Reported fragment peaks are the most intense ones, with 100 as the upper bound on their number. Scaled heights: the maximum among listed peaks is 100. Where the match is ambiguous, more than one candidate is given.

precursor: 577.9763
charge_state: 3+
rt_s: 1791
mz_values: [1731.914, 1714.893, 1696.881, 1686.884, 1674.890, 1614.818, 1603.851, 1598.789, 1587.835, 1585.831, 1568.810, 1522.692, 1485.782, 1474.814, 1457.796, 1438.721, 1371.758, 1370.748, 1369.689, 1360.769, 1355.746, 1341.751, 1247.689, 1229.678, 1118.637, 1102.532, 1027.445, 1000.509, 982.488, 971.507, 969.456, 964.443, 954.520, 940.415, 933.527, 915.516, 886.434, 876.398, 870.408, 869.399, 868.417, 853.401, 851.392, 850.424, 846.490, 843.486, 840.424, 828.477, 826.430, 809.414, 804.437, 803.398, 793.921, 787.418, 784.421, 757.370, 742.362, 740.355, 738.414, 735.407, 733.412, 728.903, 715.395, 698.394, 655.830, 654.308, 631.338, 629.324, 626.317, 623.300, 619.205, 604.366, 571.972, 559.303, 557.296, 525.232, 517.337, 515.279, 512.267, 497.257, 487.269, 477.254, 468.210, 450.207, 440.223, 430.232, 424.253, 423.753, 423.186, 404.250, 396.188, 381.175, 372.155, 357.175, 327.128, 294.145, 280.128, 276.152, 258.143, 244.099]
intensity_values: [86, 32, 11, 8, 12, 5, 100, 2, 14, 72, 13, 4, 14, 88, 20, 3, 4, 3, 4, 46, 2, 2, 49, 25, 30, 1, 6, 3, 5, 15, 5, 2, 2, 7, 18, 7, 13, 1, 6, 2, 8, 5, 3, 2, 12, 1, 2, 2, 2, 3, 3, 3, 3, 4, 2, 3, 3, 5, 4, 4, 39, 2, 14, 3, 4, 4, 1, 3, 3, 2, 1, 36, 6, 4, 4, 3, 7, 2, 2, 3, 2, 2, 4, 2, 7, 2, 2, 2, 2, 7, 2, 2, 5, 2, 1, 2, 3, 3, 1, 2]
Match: GAENLEK(+57.02)SLESLKEK
Match confidence: 75%
Competing matches: something else (confidence 25%)
Peak annotations:
y2-H2O	258.143
y2	276.152
internal-ENL	357.175
b4	372.155
y3	404.250
y7++	423.753
y7++ M+1	424.253
b5-NH3	468.210
y4	517.337
precursor-H2O+++	571.972
y5	604.366
b12-H2O++	655.830
y6-H2O	715.395
y12-H2O++	728.903
y6	733.412
y13-NH3++	793.921
y7-H2O	828.477
y7	846.490
b8-H2O	868.417
b8-NH3	869.399
b8	886.434
y8-H2O	915.516
y8	933.527
b9-NH3	982.488
y9	1118.637
y10-H2O	1229.678
y10	1247.689
y11	1360.769
y12-NH3	1457.796
y12	1474.814
b14-NH3	1568.810
b14	1585.831
y13	1603.851
y14	1674.890
precursor	1731.914

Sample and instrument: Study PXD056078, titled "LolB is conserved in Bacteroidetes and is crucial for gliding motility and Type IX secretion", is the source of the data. The sample was obtained from Flavobacterium johnsoniae. Enzymatic digestion was performed using trypsin. Instrument for these spectra: timsTOF Pro.